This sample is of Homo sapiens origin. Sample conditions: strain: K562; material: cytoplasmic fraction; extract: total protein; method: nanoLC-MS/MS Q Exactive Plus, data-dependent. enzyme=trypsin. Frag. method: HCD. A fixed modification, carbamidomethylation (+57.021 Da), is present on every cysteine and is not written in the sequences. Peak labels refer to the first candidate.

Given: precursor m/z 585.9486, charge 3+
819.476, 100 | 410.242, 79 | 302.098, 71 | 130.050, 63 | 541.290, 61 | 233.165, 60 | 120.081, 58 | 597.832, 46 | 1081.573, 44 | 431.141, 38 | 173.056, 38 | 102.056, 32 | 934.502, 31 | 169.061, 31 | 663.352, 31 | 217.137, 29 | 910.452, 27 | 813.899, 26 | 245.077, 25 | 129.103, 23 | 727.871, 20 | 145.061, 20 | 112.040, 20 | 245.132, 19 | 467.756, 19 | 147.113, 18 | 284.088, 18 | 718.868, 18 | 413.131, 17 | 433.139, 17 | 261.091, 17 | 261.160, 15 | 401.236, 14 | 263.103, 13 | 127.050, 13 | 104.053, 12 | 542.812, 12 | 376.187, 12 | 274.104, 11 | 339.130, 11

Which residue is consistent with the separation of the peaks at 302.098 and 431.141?
The gap is 129.043, which matches glutamate (E), residue mass 129.043.

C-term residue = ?
Residue: lysine (K).

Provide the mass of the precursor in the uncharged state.
1754.824 Da, which is the difference m/z − 1.00728 multiplied by 3.

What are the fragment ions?
147.11 y(1)+ +K; 819.48 y(7)+; 410.24 y(7)++; 934.50 y(8)+ +D; 467.76 y(8)++; 1081.57 y(9)+ +F; 541.29 y(9)++; 597.83 y(10)++ +I; 663.35 y(11)++ +M; 727.87 y(12)++ +E; 813.90 y(14)++ +GD; 130.05 b(1)+ +[Acetyl]-S; 302.10 b(3)+ +GD; 431.14 b(4)+ +E; 129.10 y(1)-H2O+; 401.24 y(7)-H2O++; 718.87 y(12)-H2O++; 169.06 b(2)-H2O+; 284.09 b(3)-H2O+; 413.13 b(4)-H2O+; 102.06 a(1)+; 274.10 a(3)+; 145.06 internal GD-CO; 173.06 internal GD; 217.14 internal MI-CO; 233.17 internal IF-CO; 245.08 internal DE; 245.13 internal MI; 261.09 internal EM; 261.16 internal IF; 263.10 internal FD; 376.19 internal IFD; 433.14 internal GDEM; 104.05 M immonium; 120.08 F immonium

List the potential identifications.
[Acetyl]-SGDEMIFDPTMSKKK 0.99

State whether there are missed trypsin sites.
Missed cleavage count: 2; located after K13 and K14.

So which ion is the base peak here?
The ion at m/z 819.476 is y(7)+, corresponding to the last 7 residues (PTMSKKK), charge 1+.